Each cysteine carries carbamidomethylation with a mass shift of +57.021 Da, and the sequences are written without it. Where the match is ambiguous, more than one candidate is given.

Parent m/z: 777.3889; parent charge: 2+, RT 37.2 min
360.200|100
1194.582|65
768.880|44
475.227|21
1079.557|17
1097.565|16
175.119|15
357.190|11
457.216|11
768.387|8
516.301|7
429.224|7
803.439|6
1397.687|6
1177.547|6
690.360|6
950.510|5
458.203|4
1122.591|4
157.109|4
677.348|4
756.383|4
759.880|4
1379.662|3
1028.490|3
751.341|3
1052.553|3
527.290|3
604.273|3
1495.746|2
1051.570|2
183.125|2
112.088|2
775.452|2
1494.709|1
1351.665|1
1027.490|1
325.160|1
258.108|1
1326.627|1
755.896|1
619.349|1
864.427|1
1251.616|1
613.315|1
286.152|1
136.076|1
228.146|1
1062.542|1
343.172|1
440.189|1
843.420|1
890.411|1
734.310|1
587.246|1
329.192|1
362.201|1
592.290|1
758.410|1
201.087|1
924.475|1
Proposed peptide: RAEGLYLFEN(deam)GQR, 99%
Modified residues: deamidation on N10 | Precursor mass error: -0.1 ppm | Matched intensity: 84% | Taxon: Homo sapiens | Residues the ladder does not order: G4-L5
Ions assigned:
  112.088 immonium R-NH3
  136.076 immonium Y
  157.109 y1-H2O
  175.119 y1
  201.087 AE internal
  228.146 b2
  258.108 AEG internal
  286.152 y2-NH3
  329.192 a3
  343.172 y3-NH3
  357.190 b3
  360.200 y3
  457.216 y4-H2O
  458.203 y4-NH3
  475.227 y4
  527.290 b5
  587.246 y5-NH3
  604.273 y5
  690.360 b6
  734.310 y6-NH3
  751.341 y6
  768.387 prec-H2O++
  768.880 prec-NH3++
  775.452 a7
  803.439 b7
  864.427 y7
  950.510 b8
  1027.490 y8
  1062.542 b9-NH3
  1079.557 b9
  1177.547 b10-NH3
  1194.582 b10
  1251.616 b11
  1326.627 y11
  1351.665 a12
  1379.662 b12
  1397.687 y12

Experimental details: The sample was taken from Homo sapiens. Protease used: trypsin. How were the ions fragmented? By HCD.